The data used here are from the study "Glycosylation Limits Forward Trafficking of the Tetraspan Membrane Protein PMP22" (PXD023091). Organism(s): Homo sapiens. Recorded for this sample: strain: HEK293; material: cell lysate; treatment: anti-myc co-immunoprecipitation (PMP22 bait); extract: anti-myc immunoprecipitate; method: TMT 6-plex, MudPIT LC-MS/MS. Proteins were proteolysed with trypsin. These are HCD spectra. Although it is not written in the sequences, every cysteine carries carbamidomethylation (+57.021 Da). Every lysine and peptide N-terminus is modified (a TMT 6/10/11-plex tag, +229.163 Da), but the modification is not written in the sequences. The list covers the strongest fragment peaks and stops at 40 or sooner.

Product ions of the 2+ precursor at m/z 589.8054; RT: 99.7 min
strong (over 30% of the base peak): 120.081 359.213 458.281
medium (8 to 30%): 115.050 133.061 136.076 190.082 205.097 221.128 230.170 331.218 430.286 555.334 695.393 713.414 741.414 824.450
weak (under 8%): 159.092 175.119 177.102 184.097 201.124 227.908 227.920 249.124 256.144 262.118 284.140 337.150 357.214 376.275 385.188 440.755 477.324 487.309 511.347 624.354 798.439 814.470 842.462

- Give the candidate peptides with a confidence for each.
  EVPWTFGGG 99%

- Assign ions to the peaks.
  133.061 is y2; 190.082 is y3; 337.150 is y4; 359.213 is b1; 458.281 is b2; 555.334 is b3; 741.414 is b4; 842.462 is b5; 115.050 is y2-H2O; 824.450 is b5-H2O; 331.218 is a1; 430.286 is a2; 713.414 is a4; 814.470 is a5; 177.102 is int FG-CO; 205.097 is int FG; 221.128 is int TF-CO; 249.124 is int TF; 256.144 is int PW-CO; 262.118 is int FGG; 284.140 is int PW; 385.188 is int PWT; 120.081 is F immonium; 159.092 is W immonium; 230.170 is tag ion

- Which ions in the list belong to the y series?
  y2, y3 and y4.